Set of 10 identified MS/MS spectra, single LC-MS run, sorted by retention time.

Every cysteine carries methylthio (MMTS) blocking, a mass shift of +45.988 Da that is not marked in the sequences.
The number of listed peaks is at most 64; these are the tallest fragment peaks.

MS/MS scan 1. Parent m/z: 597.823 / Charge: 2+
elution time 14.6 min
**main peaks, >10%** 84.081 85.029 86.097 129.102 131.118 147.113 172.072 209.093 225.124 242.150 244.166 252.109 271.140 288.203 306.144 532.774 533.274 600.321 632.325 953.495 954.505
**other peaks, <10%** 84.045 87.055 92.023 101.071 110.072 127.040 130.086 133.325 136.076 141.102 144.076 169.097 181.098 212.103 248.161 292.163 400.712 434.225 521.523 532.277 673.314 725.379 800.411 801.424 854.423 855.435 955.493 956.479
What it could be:
  IQVEYKGETK, high
Peak labels: 86.097: L/I immonium; 129.102: y1-H2O; 242.150: b2; 147.113: y1; 84.081: K-NH3 immonium; 532.774: y9-H2O++ 13C; 953.495: y8; 225.124: b2-NH3; 434.225: y4; 532.277: y9-H2O++; 854.423: y7; 248.161: y2; 84.045: E-H2O immonium; 101.071: Q immonium; 136.076: Y immonium; 725.379: y6; 130.086: y1-NH3

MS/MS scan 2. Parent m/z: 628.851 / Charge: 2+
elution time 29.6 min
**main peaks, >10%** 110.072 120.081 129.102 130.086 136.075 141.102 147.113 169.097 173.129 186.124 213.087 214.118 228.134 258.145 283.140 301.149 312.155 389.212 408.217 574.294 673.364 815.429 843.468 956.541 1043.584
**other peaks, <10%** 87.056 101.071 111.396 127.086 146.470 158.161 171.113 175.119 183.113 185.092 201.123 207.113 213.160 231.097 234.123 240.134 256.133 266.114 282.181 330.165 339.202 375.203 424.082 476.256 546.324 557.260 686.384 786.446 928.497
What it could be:
  NVSIGLVGQNQK, high
Peak labels: 186.124: a2; 214.118: b2; 843.468: y8; 129.102: y1-H2O; 1043.584: y10; 283.140: b3-H2O; 574.294: y5; 147.113: y1; 673.364: y6; 130.086: y1-NH3; 389.212: y3; 956.541: y9; 301.149: b3; 258.145: y2-NH3; 173.129: internal-SI-CO; 786.446: y7; 201.123: internal-SI; 87.056: a1; 183.113: internal-SI-H2O; 101.071: Q immonium; 171.113: internal-IG; 213.160: internal-LV

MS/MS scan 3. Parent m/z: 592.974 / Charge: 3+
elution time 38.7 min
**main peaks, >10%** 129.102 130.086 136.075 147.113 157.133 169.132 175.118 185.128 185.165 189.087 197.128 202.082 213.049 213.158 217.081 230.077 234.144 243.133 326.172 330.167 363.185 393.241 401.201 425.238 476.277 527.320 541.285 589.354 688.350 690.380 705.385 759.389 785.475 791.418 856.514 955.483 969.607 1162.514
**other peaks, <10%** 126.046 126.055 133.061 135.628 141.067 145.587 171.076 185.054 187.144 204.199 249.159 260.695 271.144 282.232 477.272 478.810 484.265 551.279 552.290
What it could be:
  KLGDIYVNDAFGTAHR, fairly high
Peak labels: 136.075: Y immonium; 541.285: y5; 688.350: y6; 175.118: y1; 690.380: b6; 759.389: y7; 527.320: b5; 271.144: y5++; 484.265: y4
Likely also present: SEIAPVEVTIK (2+), giving 147.113: y1; 217.081: b2; 330.167: b3; 401.201: b4; 589.354: y5; 785.475: y7; 856.514: y8

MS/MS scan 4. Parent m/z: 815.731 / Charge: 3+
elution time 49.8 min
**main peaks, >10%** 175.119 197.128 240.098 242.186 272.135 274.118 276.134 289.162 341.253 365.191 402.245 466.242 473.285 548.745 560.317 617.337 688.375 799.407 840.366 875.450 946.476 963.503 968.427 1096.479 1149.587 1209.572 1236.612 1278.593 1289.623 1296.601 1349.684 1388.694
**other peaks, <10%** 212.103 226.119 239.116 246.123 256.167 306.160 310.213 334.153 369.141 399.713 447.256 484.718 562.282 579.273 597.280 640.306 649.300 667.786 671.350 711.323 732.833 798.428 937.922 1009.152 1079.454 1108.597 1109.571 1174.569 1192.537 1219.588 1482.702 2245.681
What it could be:
  LNHTMNEQQISWFQAGSALNR, high
Peak labels: 688.375: y7; 617.337: y6; 963.503: y9; 1236.612: y11; 1149.587: y10; 1096.479: b9; 968.427: b8; 946.476: y9-NH3; 274.118: internal-SW; 560.317: y5; 175.119: y1; 1209.572: b10; 1278.593: b11-H2O; 799.407: y8-NH3; 548.745: b9++; 1296.601: b11; 473.285: y4; 276.134: internal-FQ; 1349.684: y12; 289.162: y2; 840.366: b7; 402.245: y3; 466.242: b4; 272.135: y2-NH3; 365.191: b3; 484.718: b8++; 306.160: internal-WF-CO; 597.280: b5; 239.116: internal-HT; 732.833: b12-H2O++; 1219.588: y11-NH3; 798.428: y8-H2O; 1079.454: b9-NH3; 711.323: b6; 246.123: internal-SW-CO; 579.273: b5-H2O; 399.713: y8-H2O++; 334.153: internal-WF; 671.350: y7-NH3; 1192.537: b10-NH3

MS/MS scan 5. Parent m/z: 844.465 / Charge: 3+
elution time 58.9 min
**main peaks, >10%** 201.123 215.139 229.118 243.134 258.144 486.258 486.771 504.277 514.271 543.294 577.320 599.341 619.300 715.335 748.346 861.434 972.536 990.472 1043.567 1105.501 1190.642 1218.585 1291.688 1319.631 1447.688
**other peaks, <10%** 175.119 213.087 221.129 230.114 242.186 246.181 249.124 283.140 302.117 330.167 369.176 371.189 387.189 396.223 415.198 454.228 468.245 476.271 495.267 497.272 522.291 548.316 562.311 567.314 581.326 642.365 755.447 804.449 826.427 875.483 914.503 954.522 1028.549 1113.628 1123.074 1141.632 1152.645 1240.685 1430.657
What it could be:
  VETGVIKPGM[Oxidation]LVTFAPANLTTEVK, fairly high
Peak labels: 972.536: y9; 1291.688: y12; 229.118: b2; 201.123: a2; 1043.567: y10; 1190.642: y11; 486.771: y9++; 486.258: b5; 258.144: internal-TGV; 599.341: b6; 514.271: internal-PGM[Oxidation]LV; 215.139: internal-LT; 577.320: y5; 415.198: internal-PGM[Oxidation]L; 387.189: b4; 875.483: y8; 283.140: internal-PAN; 221.129: internal-TF-CO; 1028.549: b10; 249.124: internal-TF; 302.117: internal-PGM[Oxidation]; 246.181: y2; 369.176: b4-H2O; 330.167: b3; 242.186: internal-IK; 804.449: y7; 1141.632: b11; 562.311: b11-H2O++; 476.271: y4; 396.223: internal-PANL; 522.291: y10++; 497.272: internal-PANLT; 1240.685: b12; 581.326: b6-H2O; 468.245: b5-H2O; 954.522: y9-H2O; 1113.628: a11
Likely also present: LEQTLDELEDSLER (2+), giving 175.119: y1; 243.134: b2; 504.277: y4; 619.300: y5; 748.346: y6; 861.434: y7; 990.472: y8; 1105.501: y9; 1218.585: y10; 1319.631: y11; 1447.688: y12

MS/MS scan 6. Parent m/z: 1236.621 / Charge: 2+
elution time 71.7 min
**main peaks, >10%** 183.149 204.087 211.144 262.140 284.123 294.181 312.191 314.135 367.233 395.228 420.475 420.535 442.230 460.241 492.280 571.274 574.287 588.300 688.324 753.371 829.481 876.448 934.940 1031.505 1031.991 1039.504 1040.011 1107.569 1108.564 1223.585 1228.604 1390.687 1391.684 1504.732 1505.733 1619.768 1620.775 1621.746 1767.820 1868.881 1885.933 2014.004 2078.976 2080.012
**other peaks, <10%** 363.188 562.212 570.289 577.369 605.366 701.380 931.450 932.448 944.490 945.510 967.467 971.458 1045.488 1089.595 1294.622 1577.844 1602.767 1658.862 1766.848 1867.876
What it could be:
  [Gln->pyro-Glu]-QGLLPLTFDNPADYDKIQPTDK, high
Peak labels: 460.241: y4; 395.228: b4; 312.191: internal-PLT; 294.181: internal-PLT-H2O; 1391.684: y12 13C; 574.287: internal-PLTFD; 1620.775: y14 13C; 1390.687: y12; 571.274: y5-NH3; 367.233: a4; 1619.768: y14; 492.280: b5; 1505.733: y13 13C; 1108.564: y9 13C; 1107.569: y9; 1504.732: y13; 829.481: y7; 442.230: y4-H2O; 262.140: y2; 588.300: y5; 314.135: internal-PTD; 1039.504: y18++; 284.123: internal-PAD; 570.289: y5-H2O; 701.380: y6; 562.212: internal-PADYD; 605.366: b6; 363.188: y3; 577.369: a6; 1867.876: y16

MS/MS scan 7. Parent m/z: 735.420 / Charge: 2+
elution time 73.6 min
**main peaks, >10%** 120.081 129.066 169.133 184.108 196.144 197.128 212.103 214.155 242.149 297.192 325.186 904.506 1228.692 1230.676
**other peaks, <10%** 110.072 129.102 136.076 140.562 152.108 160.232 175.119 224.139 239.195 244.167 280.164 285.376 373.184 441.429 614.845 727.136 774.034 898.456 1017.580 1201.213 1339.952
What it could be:
  QIPNIPFQMLLR, fairly high
Peak labels: 212.103: internal-PN; 904.506: y7; 214.155: a2; 1228.692: y10; 325.186: internal-IPN; 242.149: b2; 120.081: F immonium; 184.108: internal-PN-CO; 224.139: b2-H2O; 614.845: y10++; 1017.580: y8; 175.119: y1; 373.184: internal-PFQ

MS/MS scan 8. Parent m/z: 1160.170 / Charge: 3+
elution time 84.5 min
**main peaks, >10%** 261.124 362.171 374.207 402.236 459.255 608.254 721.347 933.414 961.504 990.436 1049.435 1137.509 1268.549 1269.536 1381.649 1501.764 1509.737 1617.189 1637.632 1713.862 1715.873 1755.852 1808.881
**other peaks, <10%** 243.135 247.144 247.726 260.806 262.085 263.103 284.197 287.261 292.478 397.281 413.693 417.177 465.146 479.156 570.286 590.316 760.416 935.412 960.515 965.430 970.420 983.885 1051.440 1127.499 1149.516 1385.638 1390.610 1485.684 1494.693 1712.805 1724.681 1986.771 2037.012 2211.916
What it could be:
  VFDCSLEQTNMHGESPYLIMFGPDICGPGTK, fairly high
Peak labels: 990.436: y10; 1137.509: y11; 1268.549: y12; 933.414: y9; 608.254: y6; 721.347: y7; 402.236: y4; 1381.649: y13; 459.255: y5; 362.171: b3; 1637.632: b14; 374.207: internal-PYL; 261.124: internal-PY; 1049.435: b18++; 1724.681: b15; 983.885: b17-H2O++; 1494.693: y14; 247.144: b2; 465.146: internal-DCSL; 243.135: internal-LE; 417.177: internal-FGPD; 263.103: internal-FD

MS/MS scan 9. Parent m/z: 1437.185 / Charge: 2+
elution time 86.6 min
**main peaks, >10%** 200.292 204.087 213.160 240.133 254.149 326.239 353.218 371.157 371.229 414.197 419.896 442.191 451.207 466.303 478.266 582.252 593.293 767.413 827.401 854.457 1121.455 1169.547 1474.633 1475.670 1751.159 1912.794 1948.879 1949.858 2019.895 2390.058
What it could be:
  VIISAPSADAPMFVCGVNLDAYDPSFK, fairly high
Peak labels: 478.266: y4; 1948.879: y17; 213.160: b2; 1169.547: y10; 371.157: internal-PSAD; 1474.633: y13; 2390.058: y22; 593.293: y5; 414.197: internal-NLDA; 2019.895: y18; 466.303: b5-H2O; 442.191: internal-PSADA; 827.401: y7; 854.457: b9; 326.239: b3

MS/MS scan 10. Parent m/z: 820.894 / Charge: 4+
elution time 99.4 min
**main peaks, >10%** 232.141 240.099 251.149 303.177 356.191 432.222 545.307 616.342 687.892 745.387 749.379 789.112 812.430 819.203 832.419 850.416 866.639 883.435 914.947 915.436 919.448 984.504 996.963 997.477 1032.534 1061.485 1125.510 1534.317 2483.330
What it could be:
  AKVEDFPLCVHLVSDEYEQLSSEALEAGR, fairly high
Peak labels: 919.448: y9; 616.342: y6; 832.419: y8; 745.387: y7; 545.307: y5; 303.177: y3; 850.416: b15++; 749.379: b13++; 1032.534: y10; 432.222: y4; 251.149: internal-HL; 232.141: y2

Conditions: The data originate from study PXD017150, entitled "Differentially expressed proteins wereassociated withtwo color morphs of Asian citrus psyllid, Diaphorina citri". Sample: Diaphorina citri. Whole psyllids cryoground, TCA/acetone precipitation, urea/TEAB resuspension, DTT reduction, MMTS alkylation, trypsin digestion, MCX SPE cleanup; LC-MS/MS on a Q Exactive. Digested with trypsin. Spectrometer: Q Exactive.